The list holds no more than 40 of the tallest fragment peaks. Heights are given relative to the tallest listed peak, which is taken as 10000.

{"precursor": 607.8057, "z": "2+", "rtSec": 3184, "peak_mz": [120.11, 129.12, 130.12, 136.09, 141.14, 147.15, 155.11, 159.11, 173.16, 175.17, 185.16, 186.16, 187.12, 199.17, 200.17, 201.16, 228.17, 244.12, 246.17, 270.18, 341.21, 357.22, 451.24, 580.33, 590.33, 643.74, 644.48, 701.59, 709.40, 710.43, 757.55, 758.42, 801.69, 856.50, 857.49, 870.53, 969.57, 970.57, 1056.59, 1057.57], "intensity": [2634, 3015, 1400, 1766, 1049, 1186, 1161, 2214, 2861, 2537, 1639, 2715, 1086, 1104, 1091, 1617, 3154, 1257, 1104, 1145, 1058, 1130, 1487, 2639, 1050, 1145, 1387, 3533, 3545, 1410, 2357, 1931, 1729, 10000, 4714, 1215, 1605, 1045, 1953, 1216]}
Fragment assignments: 120.11 immonium F, 136.09 immonium Y, 141.14 b2-H2O, 159.11 b2, 175.17 y1, 228.17 b3-H2O, 246.17 b3, 270.18 y2-H2O, 341.21 b4-H2O, 451.24 y3, 580.33 y4, 709.40 y5, 710.43 y5 iso1, 856.50 y6, 857.49 y6 iso1, 969.57 y7, 970.57 y7 iso1, 1056.59 y8, 1057.57 y8 iso1
Match: ASSIFEEYIR - confident, 99%
Formula: C55H83N13O18
Monoisotopic mass: 1213.5979 Da
Precursor error: -0.9 ppm
Share of listed intensity explained: 57%
Bonds covered: 7 of 9
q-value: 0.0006
Taxon: Exaiptasia diaphana

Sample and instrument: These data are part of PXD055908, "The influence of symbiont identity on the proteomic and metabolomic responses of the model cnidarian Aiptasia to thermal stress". Organism: Exaiptasia diaphana. Experimental condition: material: host tissue fraction (symbionts removed). The peptides result from digestion with trypsin. Fragmentation by HCD; spectra measured on Orbitrap Fusion Lumos. Low-resolution MS/MS; allow 0.5 m/z on fragment masses.